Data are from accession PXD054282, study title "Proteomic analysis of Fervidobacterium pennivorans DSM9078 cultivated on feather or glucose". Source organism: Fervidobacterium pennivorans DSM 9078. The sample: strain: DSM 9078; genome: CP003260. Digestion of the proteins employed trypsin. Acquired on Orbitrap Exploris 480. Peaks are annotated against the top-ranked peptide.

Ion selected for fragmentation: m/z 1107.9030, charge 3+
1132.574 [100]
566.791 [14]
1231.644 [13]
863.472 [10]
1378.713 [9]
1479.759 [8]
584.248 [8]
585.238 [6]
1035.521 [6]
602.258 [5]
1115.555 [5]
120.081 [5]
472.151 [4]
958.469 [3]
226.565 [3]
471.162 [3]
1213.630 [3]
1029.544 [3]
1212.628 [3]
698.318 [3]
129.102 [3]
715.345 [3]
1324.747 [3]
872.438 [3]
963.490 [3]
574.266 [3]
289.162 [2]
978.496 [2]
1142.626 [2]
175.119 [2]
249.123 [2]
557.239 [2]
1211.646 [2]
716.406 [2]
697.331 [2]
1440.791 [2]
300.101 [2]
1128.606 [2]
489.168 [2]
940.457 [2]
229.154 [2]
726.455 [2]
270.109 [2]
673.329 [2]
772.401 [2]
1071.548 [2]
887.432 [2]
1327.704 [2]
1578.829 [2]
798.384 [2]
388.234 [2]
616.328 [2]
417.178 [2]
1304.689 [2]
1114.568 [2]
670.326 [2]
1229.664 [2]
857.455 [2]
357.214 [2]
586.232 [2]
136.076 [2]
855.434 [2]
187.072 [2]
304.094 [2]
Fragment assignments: {"120.081": "immonium F", "175.119": "y1", "187.072": "b2", "249.123": "int. TF", "270.109": "int. PGD", "289.162": "y2", "300.101": "b3-H2O", "304.094": "int. GMD", "357.214": "int. ITAA", "388.234": "y3", "417.178": "int. LGMD", "471.162": "b5-H2O", "472.151": "b5-NH3", "566.791": "y10(2+)", "574.266": "a6", "584.248": "b6-H2O", "585.238": "b6-NH3", "602.258": "b6", "616.328": "y11(2+)", "697.331": "b7-H2O", "698.318": "b7-NH3", "715.345": "b7", "716.406": "y6", "798.384": "b8-H2O", "863.472": "y7", "872.438": "b17(2+)", "887.432": "b9", "940.457": "b10-H2O", "958.469": "b10", "963.490": "b19-H2O(2+)", "978.496": "y8", "1035.521": "y9", "1071.548": "b11", "1114.568": "y10-H2O", "1115.555": "y10-NH3", "1132.574": "y10", "1213.630": "y11-H2O", "1231.644": "y11", "1327.704": "b13", "1378.713": "y12", "1440.791": "b14", "1479.759": "y13", "1578.829": "y14"}
Ranking: {"EGMGNIITAALKQLGMDVTFVPGDFNTLVNR": "99%"}
Mods: none; Explained intensity: 85%; Cleavages seen: 20 of 30; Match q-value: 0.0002; Source protein: ABC-type dipeptide transport system, periplasmic component (Ferpe_1837, H9UEE5); Taxon: Fervidobacterium pennivorans; Observed mass: 3320.687 Da; Residues the ladder does not order: E1-G2, M3-I6, T8-A9, K12-Q13, G15-D17, N26-L28